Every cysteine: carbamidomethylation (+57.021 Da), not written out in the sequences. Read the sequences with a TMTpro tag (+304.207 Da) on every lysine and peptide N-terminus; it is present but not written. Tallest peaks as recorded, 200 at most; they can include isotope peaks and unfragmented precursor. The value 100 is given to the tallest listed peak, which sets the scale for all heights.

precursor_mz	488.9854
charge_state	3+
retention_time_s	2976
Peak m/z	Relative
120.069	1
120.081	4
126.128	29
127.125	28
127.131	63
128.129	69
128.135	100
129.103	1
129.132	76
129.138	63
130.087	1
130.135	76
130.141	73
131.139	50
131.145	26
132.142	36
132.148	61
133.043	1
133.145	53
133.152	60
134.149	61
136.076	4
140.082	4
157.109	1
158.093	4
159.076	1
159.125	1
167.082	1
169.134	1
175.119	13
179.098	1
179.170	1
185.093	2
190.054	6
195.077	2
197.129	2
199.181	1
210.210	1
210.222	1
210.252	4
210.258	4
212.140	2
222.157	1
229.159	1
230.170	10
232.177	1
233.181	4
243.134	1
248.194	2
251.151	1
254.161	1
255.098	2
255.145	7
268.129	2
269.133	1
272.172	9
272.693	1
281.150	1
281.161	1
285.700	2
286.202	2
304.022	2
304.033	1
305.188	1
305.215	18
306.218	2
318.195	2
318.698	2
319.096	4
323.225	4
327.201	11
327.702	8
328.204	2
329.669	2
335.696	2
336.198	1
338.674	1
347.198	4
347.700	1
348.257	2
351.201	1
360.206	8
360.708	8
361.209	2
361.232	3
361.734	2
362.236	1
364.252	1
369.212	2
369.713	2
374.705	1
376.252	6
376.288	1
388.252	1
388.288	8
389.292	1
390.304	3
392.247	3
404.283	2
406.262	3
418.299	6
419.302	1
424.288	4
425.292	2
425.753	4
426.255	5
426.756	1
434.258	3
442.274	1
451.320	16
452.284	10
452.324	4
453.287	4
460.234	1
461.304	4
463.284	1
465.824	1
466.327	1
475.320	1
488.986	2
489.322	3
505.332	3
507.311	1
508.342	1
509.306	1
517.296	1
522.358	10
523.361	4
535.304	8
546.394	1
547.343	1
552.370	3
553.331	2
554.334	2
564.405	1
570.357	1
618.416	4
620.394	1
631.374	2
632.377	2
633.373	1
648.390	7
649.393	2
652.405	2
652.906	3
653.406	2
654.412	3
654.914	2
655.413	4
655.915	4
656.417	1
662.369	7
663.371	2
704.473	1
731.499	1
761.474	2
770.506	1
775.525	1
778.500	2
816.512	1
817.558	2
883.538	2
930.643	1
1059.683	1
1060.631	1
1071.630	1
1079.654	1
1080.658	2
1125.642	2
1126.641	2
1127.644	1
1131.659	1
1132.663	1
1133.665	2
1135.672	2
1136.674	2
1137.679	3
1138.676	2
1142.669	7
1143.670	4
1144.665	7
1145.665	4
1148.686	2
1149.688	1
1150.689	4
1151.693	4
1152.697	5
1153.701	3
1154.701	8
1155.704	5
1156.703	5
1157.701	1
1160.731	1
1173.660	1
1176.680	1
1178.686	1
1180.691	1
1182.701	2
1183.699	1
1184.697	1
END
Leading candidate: TELLKPR
Match confidence: confident
Modified residues: only the fixed ones; Chemical formula: C54[13C]14H119N13[15N]4O17; Backbone bonds with an ion: 6 of 6; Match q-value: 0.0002; Taxon: Rattus norvegicus; Observed mass: 1463.934 Da; Order not shown by the fragments: none
What each peak is:
126.128 → reporter
127.125 → reporter
127.131 → reporter
128.129 → reporter
128.135 → reporter
129.132 → reporter
129.138 → reporter
130.135 → reporter
130.141 → reporter
131.139 → reporter
131.145 → reporter
132.142 → reporter
132.148 → reporter
133.145 → reporter
133.152 → reporter
134.149 → reporter
157.109 → y1-H2O
158.093 → y1-NH3
175.119 → y1
254.161 → y2-H2O
255.145 → y2-NH3
272.172 → y2
305.215 → cleaved tag
306.218 → cleaved tag+i
406.262 → b1
465.824 → y5^2
466.327 → y5^2+i
488.986 → p^3
489.322 → p^3+i
507.311 → a2
517.296 → b2-H2O
535.304 → b2
620.394 → a3
648.390 → b3
649.393 → b3+i
704.473 → y3
761.474 → b4
817.558 → y4
930.643 → y5
1059.683 → y6

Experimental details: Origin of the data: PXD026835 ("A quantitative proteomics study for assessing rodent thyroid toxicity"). Source organism: Rattus norvegicus. Recorded for this sample: strain: Wistar (RjHan:WI), male; material: liver; fraction: 1. Proteolysis: trypsin. Instrument: Q Exactive HF; fragmentation: HCD.